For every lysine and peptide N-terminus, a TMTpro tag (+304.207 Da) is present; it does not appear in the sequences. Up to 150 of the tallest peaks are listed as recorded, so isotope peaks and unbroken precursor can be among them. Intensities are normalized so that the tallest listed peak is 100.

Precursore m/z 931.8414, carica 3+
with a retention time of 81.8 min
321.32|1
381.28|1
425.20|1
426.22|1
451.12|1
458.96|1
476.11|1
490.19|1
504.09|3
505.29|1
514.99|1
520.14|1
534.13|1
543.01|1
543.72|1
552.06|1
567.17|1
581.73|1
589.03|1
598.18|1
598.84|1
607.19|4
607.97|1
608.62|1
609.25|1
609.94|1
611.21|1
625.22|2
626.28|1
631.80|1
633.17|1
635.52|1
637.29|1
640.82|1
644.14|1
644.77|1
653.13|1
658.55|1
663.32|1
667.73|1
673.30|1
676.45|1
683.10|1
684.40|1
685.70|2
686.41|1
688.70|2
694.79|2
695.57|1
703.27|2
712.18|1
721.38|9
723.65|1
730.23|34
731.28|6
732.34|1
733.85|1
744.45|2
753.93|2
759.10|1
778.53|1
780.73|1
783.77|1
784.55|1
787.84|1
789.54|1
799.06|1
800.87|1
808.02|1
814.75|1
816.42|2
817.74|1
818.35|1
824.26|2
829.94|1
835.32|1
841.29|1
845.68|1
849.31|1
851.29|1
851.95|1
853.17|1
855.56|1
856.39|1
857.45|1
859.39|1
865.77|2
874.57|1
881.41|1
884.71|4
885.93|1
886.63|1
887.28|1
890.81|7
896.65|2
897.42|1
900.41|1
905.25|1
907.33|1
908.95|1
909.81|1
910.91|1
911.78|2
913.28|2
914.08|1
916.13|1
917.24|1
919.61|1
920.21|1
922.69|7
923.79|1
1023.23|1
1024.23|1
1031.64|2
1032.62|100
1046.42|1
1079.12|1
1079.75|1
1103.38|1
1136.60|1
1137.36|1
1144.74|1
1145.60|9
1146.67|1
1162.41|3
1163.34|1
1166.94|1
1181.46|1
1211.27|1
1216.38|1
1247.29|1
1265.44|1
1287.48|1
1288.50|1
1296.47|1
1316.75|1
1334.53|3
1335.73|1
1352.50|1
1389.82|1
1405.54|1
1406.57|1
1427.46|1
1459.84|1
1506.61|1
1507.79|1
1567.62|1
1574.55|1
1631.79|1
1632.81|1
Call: ASAPLSQSGLATAN[Deamidated]GKPEPTSIS - 0.85
Modified residues: deamidation on N14
Molecular formula: C108[13C]14H203N27[15N]4O42
Precursor mass error: -1.0 ppm
Explained intensity: 61%
Cleavages seen: 5 of 22
Organism: Homo sapiens
Precursor neutral mass: 2792.502 Da
Residues the ladder does not order: A1-A11, T12-A13, N14-G15, P17-E18, P19-S23
What each peak is: 504.09 y5, 505.29 y5 iso1, 721.38 b13-18^2+, 730.23 y7, 731.28 y7 iso1, 753.93 y12^2+, 816.42 b15^2+, 1032.62 b16^2+, 1145.60 b18^2+, 1162.41 y8, 1163.34 y8 iso1, 1334.53 y10

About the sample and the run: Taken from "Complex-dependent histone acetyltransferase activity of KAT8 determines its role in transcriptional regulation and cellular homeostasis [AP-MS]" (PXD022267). The sample comes from Homo sapiens. Recorded for this sample: strain: THP-1; material: cells, anti-FLAG immunoprecipitate; treatment: anti-FLAG pull-down; mixed bait: parental, FLAG-KANSL2, FLAG-KANSL3, FLAG-KAT8. The proteins had been digested by trypsin. Spectra were recorded on Orbitrap Fusion Lumos using CID fragmentation. Fragments were measured at unit resolution, so match them within 0.5 m/z.